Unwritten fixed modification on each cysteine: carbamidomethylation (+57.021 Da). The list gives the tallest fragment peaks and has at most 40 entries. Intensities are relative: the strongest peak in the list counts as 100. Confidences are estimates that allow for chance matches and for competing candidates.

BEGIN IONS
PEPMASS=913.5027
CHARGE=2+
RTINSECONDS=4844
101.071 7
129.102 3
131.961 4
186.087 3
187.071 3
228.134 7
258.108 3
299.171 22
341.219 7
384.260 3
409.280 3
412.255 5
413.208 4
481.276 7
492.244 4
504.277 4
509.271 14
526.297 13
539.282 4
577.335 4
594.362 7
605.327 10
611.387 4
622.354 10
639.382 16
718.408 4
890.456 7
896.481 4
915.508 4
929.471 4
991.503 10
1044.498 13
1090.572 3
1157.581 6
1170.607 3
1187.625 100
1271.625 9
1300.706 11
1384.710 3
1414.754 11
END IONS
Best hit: IGQLNLPVTGDITTGQAK
Probability: 0.99
Chemical formula: C79H136N22O27; Calculated mass: 1824.9945 Da; Precursor error: -2.0 ppm; Matched intensity: 76%; Backbone bonds with an ion: 10 of 17; Observed mass: 1824.991 Da; Residues the ladder does not order: I1-Q3, G10-D11, T14-K18
Ion assignments: 504.28: y_5+, 605.33: y_6+, 718.41: y_7+, 890.46: y_9+, 991.50: y_10+, 1090.57: y_11+, 1187.63: y_12+, 1300.71: y_13+, 1414.75: y_14+, 299.17: b_3+, 412.26: b_4+, 526.30: b_5+, 639.38: b_6+, 129.10: y_1-H2O+, 1170.61: y_12-NH3+, 509.27: b_5-NH3+, 622.35: b_6-NH3+, 384.26: a_4+, 611.39: a_6+, 186.09: GQ internal, 228.13: LN internal, 341.22: LNL internal, 101.07: immonium Q

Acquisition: Digestion: trypsin. How were the spectra acquired? On Orbitrap Exploris 480, using HCD.